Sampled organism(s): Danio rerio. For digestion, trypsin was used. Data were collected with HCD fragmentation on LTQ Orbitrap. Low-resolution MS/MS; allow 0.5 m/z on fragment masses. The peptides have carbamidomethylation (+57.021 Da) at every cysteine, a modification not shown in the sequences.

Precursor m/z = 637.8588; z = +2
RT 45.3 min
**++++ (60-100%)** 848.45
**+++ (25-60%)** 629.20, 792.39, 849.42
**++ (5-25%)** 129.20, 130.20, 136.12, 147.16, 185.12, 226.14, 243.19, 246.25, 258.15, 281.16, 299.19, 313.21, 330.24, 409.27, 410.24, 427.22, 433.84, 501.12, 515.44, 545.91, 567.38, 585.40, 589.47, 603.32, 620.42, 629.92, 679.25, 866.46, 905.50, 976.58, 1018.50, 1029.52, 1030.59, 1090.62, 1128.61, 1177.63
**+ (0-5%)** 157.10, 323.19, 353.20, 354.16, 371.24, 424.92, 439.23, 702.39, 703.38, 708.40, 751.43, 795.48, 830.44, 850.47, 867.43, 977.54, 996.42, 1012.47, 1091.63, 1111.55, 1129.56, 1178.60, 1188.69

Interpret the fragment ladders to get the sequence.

Since the precursor at m/z 637.8588 has charge 2+, its neutral mass is 1273.703 Da.

Here is the y series, read from the C-terminus and starting from water plus a proton (19.018):
y1 147.16: +128.14 = K/Q
y2 246.25: +99.09 = V
y? 567.38: +321.13 = a gap of unknown composition
y? 751.43: +184.05 = a gap (could be A + L/I, or P + S, in either order)
y? 848.45: +97.02 = P
y? 976.58: +128.13 = K/Q
y? 1090.62: +114.04 = N
y? 1177.63: +87.01 = S
How far from the last y ion to MH+? 97.08 = P

The b ladder begins at 1.007 (a proton) and is read from the N-terminus:
b2 185.12: +184.11 = a gap (could be A + L/I, or P + S, in either order)
b3 299.19: +114.07 = N
b4 427.22: +128.03 = K/Q
b? 708.40: +281.18 = a gap of unknown composition
b? 795.48: +87.08 = S
b? 866.46: +70.98 = A
b? 1029.52: +163.06 = Y
b? 1128.61: +99.09 = V
Last b ion to whole peptide (MH+, less water): 128.09 = K/Q

Reading, N- to C-terminus: PSN(K/Q)P<gap 184.05>SAYV(K/Q) (unresolved stretches are given as masses).

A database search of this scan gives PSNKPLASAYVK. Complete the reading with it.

LA accounts for the 184.05 gap (calc. 184.121).
Whole peptide: calculated 1273.703 Da, measured 1273.703.

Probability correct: 99%
Identified fragments:
848.45 → y8
629.20 → parent-18(2+)
849.42 → y8 M+1
129.20 → y1-18
427.22 → b4
147.16 → y1
1029.52 → b10
299.19 → b3
589.47 → y11(2+)
281.16 → b3-18
246.25 → y2
409.27 → y3 or b4-18
976.58 → y9
545.91 → y10(2+)
185.12 → b2
1128.61 → b11
1090.62 → y10
866.46 → b9
136.12 → Imm-Y
567.38 → y5
1030.59 → b10 M+1
1177.63 → y11
1129.56 → b11 M+1
977.54 → y9 M+1
751.43 → y7
157.10 → a2
1091.63 → y10 M+1
830.44 → y8-18
1178.60 → y11 M+1
867.43 → b9 M+1
708.40 → b7
1111.55 → b11-17
795.48 → b8
1012.47 → b10-17